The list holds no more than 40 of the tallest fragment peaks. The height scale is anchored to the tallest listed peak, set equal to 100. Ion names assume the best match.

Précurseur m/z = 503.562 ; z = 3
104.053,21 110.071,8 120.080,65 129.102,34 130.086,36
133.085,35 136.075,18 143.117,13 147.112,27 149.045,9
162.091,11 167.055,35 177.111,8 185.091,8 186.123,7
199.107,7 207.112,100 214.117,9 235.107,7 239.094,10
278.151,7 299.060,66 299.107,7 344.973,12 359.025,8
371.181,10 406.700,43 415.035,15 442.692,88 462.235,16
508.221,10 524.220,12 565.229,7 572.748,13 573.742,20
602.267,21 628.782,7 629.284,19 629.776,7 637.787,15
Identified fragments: immonium M 104.053, immonium F 120.080, y1-18 129.102, y1-17 130.086, immonium Y 136.075, y1 147.112, a2 207.112, b2 235.107, y2 278.151, y4 462.235, y11-18^2+ 628.782, y11^2+ 637.787
Best hit: SFNVVALDYPSMK + a calcium ion in place of two protons (+37.947 Da) (site open)
Confidence: 40%

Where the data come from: The sample material stems from Nitrospira moscoviensis. Enzyme used for proteolysis: trypsin. Measured on Q Exactive.